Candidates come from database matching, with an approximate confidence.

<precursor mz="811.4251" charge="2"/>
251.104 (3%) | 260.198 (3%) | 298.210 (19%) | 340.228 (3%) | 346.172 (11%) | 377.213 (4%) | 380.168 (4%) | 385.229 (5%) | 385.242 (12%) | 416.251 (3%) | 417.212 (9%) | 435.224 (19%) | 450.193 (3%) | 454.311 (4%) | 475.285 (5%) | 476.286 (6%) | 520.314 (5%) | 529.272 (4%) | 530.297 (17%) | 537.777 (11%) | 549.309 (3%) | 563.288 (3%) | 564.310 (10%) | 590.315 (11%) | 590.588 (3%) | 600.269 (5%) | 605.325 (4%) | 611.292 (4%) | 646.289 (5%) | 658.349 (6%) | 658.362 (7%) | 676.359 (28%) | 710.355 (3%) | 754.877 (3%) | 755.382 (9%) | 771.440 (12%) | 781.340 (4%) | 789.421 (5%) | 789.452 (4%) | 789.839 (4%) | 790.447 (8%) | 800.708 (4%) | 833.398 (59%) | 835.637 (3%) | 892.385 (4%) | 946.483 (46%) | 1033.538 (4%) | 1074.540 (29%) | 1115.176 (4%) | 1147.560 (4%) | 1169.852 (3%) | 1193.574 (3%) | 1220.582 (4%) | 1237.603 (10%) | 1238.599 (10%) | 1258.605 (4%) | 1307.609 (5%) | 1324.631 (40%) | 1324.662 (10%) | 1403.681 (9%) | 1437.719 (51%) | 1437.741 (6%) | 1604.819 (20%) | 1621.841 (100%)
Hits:
  LAISYQLNEDQSIK (confidence 0.99)
Theoretical neutral mass: 1620.8359 Da
Precursor mass error: -0.2 ppm
Explained intensity: 72%
Cleavages seen: 10 of 13
Protein: isocitrate dehydrogenase (NADP(+)) (SAMN05444388_10680, A0A1M5PWA5)
Position in protein: 508-521
Species: Flavobacterium johnsoniae
Order not fixed by the main ion series: N8-E9, Q11-S12, I13-K14
Fragment annotation: internal SY (251.104), y2 (260.198), b3 (298.210), b4 (385.242), internal AISY (435.224), y4 (475.285), b5-H2O (530.297), y9 2+ (537.777), y5 (590.315), b6-H2O (658.362), b6 (676.359), y12-H2O 2+ (710.355), y13 2+ (754.877), b7-H2O (771.440), b7 (789.452), y7 (833.398), y8 (946.483), y9 (1074.540), b10 (1147.560), y10-NH3 (1220.582), y10 (1237.603), y10 isotope (1238.599), b11-NH3 (1258.605), y11-NH3 (1307.609), y11 (1324.631), y12 (1437.719), p (1621.841)

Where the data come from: Species of origin: Flavobacterium johnsoniae. The sample: medium: CYE medium. The digesting enzyme was trypsin. The peptides were measured on timsTOF Pro.